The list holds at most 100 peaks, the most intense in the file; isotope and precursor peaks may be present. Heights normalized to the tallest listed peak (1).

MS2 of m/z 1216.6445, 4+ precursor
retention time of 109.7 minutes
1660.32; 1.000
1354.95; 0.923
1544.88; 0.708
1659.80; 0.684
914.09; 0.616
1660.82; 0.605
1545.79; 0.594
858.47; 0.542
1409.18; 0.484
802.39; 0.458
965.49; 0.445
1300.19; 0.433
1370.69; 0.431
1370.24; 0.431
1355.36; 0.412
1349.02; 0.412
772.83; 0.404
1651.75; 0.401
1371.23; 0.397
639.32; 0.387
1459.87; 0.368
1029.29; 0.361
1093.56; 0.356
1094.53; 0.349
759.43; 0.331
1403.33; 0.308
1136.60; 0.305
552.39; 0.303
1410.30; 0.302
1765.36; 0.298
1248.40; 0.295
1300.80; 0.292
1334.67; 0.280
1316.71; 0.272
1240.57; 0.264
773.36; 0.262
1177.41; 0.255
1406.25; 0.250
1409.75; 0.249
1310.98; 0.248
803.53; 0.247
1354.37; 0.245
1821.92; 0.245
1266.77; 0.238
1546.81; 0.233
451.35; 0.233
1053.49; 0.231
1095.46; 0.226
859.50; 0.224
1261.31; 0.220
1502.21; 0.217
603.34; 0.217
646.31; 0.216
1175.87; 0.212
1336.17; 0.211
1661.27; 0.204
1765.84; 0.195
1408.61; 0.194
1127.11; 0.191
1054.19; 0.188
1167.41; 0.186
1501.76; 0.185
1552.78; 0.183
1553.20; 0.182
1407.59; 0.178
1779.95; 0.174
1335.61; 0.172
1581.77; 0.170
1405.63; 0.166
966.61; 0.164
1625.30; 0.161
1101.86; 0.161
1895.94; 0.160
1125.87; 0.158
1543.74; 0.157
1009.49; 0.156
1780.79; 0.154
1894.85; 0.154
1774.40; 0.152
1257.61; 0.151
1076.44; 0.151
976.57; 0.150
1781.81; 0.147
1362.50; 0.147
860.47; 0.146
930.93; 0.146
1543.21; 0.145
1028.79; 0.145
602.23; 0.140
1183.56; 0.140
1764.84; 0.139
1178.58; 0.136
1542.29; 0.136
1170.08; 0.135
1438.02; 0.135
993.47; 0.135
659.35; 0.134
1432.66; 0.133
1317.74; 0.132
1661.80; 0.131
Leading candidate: (tmtpro)-GQGVLVGNWTGDYQDGTAPYK(tmtpro)WTGSAPILQQYYSTK(tmtpro) at M+1
Posterior probability: 70%
Alternatives: (tmtpro)-GQGVLVGNWTGDYQ(deam)DGTAPYK(tmtpro)WTGSAPILQQYYSTK(tmtpro) (confidence 15%); (tmtpro)-GQGVLVGN(deam)WTGDYQDGTAPYK(tmtpro)WTGSAPILQQYYSTK(tmtpro) (confidence 15%)
Assigned peaks (best match): 451.35 y1; 552.39 y2; 639.32 y3; 646.31 b4; 759.43 b5; 802.39 y4; 803.53 y4 isotope; 858.47 b6; 859.50 b6 isotope; 914.09 y18+++; 930.93 y14++; 965.49 y5; 966.61 y5 isotope; 1028.79 y22+++; 1053.49 b18-H2O++; 1093.56 y6; 1125.87 y24+++; 1316.71 b10 or y8-H2O; 1334.67 y8; 1335.61 y8 isotope; 1370.69 y18++; 1405.63 y19++; 1409.18 b21++; 1502.21 b22++; 1542.29 y22++; 1543.21 b23-H2O++; 1544.88 y10; 1545.79 y10 isotope; 1552.78 b23++; 1651.75 b13; 1660.32 b26++; 1764.84 b28++ or y26-H2O++; 1779.95 b14; 1780.79 b14 isotope; 1821.92 b29++; 1894.85 b15; 1895.94 b15 isotope

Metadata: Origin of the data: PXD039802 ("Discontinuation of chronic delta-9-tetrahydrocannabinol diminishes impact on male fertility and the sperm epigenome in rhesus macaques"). Sampled organism(s): Macaca mulatta. Recorded for this sample: run type: fraction series; material: seminal fluid; mixed conditions: pre-THC, moderate THC, heavy THC and post-discontinuation samples plus pooled reference. Protein digestion was performed with trypsin. Run on Orbitrap Fusion. Fragment tolerance: 0.5 m/z.